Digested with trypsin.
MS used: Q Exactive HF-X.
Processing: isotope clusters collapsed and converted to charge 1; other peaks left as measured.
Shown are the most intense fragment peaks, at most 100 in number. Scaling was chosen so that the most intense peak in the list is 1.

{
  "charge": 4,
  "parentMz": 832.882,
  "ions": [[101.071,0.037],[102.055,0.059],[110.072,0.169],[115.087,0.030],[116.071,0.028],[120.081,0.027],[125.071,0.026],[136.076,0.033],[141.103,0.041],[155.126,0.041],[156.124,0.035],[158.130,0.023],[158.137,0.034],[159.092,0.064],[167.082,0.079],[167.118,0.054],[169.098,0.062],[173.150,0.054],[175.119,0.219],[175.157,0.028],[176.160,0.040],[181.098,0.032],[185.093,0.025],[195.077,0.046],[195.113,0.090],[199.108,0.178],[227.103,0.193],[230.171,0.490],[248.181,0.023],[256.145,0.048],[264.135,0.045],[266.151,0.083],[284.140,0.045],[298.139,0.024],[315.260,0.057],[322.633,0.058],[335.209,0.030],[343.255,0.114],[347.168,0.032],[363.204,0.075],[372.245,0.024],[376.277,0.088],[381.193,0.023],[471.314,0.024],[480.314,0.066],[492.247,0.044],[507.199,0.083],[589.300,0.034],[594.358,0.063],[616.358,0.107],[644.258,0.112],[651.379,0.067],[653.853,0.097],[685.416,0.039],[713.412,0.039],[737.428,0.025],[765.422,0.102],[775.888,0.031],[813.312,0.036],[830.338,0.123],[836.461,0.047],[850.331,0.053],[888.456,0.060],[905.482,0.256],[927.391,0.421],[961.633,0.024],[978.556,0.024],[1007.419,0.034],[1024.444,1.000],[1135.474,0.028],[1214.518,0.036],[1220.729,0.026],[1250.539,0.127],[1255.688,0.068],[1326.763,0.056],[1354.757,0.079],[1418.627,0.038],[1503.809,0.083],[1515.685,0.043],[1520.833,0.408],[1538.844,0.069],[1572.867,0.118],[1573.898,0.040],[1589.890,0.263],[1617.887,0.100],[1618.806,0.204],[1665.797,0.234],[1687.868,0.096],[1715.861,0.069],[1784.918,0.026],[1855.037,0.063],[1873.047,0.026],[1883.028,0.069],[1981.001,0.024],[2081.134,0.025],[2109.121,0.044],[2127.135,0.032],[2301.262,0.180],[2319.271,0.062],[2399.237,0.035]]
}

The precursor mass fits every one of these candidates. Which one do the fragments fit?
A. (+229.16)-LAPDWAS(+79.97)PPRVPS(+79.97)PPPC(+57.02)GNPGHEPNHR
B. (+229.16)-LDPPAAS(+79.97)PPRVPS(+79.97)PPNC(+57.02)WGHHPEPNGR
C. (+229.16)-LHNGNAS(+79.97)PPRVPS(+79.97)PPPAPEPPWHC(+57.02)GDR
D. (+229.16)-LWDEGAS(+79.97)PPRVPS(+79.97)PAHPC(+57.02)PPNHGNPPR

Answer C: (+229.16)-LHNGNAS(+79.97)PPRVPS(+79.97)PPPAPEPPWHC(+57.02)GDR. Compare the matched b and y ions: 2 for A, 2 for B, 17 for C and 4 for D.

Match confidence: secure
Fragment matches:
1024.444 → y8
230.171 → cleaved tag
927.391 → y7
905.482 → b7-H3PO4
175.119 → y1
1618.806 → b13-H3PO4
227.103 → int(PE)
199.108 → int(PE-CO)
110.072 → immonium H
1250.539 → y10
830.338 → y6
343.255 → b1
644.258 → y5
765.422 → b5
195.113 → int(PP)
507.199 → y4
266.151 → int(PPA)
1354.757 → b11-H3PO4
363.204 → int(PPPA)
1715.861 → b14-H3PO4
1255.688 → b10-H3PO4
651.379 → b4
480.314 → b2
159.092 → immonium W
594.358 → b3
169.098 → int(PA)
102.055 → immonium E
322.633 → y5²⁺
315.260 → a1
167.118 → int(PP-CO)
256.145 → int(PW-CO)
836.461 → b6
284.140 → int(PW)
492.247 → int(PPAPE)
1515.685 → y13
141.103 → int(PA-CO)
1418.627 → y12
813.312 → y6-NH3
1007.419 → y8-NH3
589.300 → int(PPPAPE)
347.168 → y3
1135.474 → y9-H2O
737.428 → a5
1981.001 → b17-H3PO4
298.139 → int(APE)
381.193 → int(PPW)